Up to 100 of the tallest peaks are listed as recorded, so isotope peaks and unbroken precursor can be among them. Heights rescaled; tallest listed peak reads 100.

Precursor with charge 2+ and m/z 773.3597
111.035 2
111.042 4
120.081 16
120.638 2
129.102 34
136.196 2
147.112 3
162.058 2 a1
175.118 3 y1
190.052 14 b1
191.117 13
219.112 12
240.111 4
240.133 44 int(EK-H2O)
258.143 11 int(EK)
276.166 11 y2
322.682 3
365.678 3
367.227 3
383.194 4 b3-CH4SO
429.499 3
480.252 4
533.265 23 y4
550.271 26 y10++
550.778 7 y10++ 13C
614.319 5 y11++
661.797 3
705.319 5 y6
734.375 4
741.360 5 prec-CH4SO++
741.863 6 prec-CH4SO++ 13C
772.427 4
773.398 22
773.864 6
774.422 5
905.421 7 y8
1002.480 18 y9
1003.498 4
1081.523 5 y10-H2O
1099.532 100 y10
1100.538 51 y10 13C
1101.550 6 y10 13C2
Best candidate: (+42.01)-M(+15.99)EKPPSLGDQETR [0.99]
Mods: acetylation on the N-terminus and oxidation on M1 | Chemical formula: C63H104N18O25S | Calculated mass: 1544.7141 Da | Intensity explained: 69% | Bond coverage: 9 of 12 | Taxon: Homo sapiens | Measured neutral mass: 1544.705 Da

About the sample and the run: Sample species: Homo sapiens. Fragmentation was done with HCD.